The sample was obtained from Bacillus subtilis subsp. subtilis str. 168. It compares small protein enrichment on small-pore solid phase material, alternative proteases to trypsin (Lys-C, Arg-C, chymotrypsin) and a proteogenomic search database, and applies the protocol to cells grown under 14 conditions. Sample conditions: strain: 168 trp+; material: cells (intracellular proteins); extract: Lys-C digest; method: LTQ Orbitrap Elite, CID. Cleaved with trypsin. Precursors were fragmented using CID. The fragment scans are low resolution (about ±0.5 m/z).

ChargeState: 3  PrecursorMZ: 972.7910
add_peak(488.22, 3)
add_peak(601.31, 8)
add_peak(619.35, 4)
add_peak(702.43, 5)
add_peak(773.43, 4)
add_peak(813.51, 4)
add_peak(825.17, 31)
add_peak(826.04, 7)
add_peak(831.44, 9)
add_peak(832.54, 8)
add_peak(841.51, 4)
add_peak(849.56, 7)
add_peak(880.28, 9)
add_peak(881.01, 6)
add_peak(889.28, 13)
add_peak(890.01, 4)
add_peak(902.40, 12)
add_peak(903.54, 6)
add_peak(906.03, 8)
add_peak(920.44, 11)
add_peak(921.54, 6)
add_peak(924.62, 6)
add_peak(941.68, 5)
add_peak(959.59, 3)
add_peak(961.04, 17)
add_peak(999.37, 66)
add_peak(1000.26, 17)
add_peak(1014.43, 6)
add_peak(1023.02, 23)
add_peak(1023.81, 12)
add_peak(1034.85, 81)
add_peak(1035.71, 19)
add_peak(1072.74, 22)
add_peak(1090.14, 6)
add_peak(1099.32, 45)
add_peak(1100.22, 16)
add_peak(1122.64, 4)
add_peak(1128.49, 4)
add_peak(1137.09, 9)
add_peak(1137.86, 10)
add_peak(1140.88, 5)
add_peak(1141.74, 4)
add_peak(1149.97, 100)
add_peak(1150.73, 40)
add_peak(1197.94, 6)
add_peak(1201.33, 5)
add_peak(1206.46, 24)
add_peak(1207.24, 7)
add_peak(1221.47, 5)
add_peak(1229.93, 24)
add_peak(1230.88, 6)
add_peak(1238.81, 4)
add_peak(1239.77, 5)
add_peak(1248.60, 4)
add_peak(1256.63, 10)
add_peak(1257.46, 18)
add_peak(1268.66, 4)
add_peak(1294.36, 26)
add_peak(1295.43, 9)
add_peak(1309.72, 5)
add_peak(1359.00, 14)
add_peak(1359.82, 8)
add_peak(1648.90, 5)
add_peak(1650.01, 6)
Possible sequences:
* AGFETLTEAGYQPELAYFEC(cam)LHELK | 0.90
Modified residues: carbamidomethylation on C20 | Chemical formula: C133H194N30O42S | Calculated mass: 2915.3688 Da | Error: -6.0 ppm | Share of listed intensity explained: 54% | Backbone bonds with an ion: 9 of 24 | Protein match: Ketol-acid reductoisomerase (NADP(+)) (ilvC, P37253) | Residues: 208-232
What each peak is: [(1309.72, "y10"), (1648.90, "y13 +PEL"), (825.17, "y13(2+)"), (889.28, "y14(2+) +Q"), (999.37, "y16(2+) +GY"), (1034.85, "y17(2+) +A"), (1099.32, "y18(2+) +E"), (1149.97, "y19(2+) +T"), (1206.46, "y20(2+) +L"), (1256.63, "y21(2+) +T"), (619.35, "b6"), (849.56, "b8 +TE"), (920.44, "b9 +A"), (1268.66, "b12 +GYQ"), (1221.47, "y9-NH3"), (1090.14, "y18-H2O(2+)"), (488.22, "b5-H2O"), (601.31, "b6-H2O"), (702.43, "b7-H2O"), (902.40, "b9-H2O"), (959.59, "b10-H2O"), (1122.64, "b11-H2O"), (880.28, "y14-H2O(2+) or y14-NH3(2+)"), (903.54, "b9-H2O M+1"), (1650.01, "y13 M+1")]